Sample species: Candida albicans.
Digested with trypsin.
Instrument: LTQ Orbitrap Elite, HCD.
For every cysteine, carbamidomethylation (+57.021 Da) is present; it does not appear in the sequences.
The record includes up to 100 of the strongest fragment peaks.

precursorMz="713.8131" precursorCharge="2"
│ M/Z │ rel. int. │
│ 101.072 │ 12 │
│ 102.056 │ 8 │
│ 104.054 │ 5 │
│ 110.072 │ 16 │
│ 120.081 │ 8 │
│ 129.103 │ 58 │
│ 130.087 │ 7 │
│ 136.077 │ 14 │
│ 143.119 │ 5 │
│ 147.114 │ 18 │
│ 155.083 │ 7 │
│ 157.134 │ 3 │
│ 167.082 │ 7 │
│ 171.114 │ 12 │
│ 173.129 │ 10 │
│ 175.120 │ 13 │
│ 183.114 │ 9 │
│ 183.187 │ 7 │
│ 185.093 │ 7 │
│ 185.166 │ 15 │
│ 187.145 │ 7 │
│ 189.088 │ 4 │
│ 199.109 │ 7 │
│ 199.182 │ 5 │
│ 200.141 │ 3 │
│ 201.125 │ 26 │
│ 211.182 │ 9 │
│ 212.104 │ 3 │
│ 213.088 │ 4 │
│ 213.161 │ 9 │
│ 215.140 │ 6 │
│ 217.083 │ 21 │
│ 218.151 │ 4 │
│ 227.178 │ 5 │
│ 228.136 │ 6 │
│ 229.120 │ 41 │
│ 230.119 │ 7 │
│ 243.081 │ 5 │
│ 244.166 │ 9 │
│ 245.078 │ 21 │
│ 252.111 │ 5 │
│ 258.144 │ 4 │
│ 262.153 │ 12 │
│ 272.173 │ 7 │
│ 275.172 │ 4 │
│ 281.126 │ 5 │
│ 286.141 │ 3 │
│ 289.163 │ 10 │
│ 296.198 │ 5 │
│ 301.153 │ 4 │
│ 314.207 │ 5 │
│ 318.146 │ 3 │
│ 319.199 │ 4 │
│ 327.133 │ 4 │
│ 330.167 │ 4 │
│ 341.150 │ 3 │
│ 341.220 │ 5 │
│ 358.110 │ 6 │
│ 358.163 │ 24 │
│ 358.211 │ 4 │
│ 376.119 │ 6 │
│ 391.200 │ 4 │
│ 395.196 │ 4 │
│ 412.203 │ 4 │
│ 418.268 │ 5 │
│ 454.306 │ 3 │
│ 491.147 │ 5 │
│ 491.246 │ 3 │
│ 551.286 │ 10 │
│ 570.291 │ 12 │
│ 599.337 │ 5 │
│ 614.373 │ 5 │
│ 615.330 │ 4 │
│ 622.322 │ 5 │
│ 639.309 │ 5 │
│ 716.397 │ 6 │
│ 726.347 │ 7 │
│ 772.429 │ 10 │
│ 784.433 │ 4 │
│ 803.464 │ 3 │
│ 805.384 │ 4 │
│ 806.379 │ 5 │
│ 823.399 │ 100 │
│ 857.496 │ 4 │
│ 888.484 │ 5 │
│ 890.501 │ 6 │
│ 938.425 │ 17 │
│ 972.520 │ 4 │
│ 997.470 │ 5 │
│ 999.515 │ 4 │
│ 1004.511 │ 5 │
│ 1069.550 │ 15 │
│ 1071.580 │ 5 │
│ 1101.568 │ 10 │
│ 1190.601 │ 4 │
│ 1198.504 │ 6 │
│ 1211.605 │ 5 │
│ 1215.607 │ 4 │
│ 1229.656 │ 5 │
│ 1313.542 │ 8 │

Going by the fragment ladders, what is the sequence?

The neutral mass is 1425.612 Da for the 2+ precursor at m/z 713.8131.

In the y series, reading runs from the C-terminus and begins at water plus a proton (19.018):
y1 175.120: +156.102 = R
y2 262.153: +87.033 = S
y3 391.200: +129.047 = E
y5 639.309: +248.109 = a gap that fits F + T (order open)
y6 726.347: +87.038 = S
y7 823.399: +97.052 = P
y8 938.425: +115.026 = D
y10 1198.504: +260.079 = a gap that fits E + M (order open)
y11 1313.542: +115.038 = D
Delta mass, final y ion to intact peptide (MH+): 113.08 = L/I

b ions read from the N-terminal end; the starting point is a proton (1.007):
b2 229.120: +228.113 = a gap that fits D + L/I, or E + V, or M + P (order open)
b3 358.163: +129.043 = E

Across the two ladders, b 358.163 to the complement of y 938.425: 131.04 = M

Putting the steps together: LDEMDPS{248.109}ESR. This is not a full sequence. Mass does not tell L from I, so L stands for either.

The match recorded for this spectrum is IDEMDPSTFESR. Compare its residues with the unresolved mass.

The gap of 248.109 is TF, calculated 248.116.
Calculated mass 1425.608 Da; observed 1425.612 Da.

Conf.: 99%
Labelled peaks: 823.399 (y7); 229.120 (b2); 201.125 (a2); 358.163 (b3); 938.425 (y8); 175.120 (y1); 262.153 (y2); 102.056 (Imm-E); 120.081 (Imm-F); 1313.542 (y11); 726.347 (y6); 376.119 (int DEM); 1198.504 (y10); 358.110 (int DEM-H2O); 491.147 (int DEMD); 806.379 (y7-NH3); 639.309 (y5); 104.054 (Imm-M); 412.203 (y7²⁺); 805.384 (y7-H2O); 330.167 (a3); 391.200 (y3); 286.141 (int PST)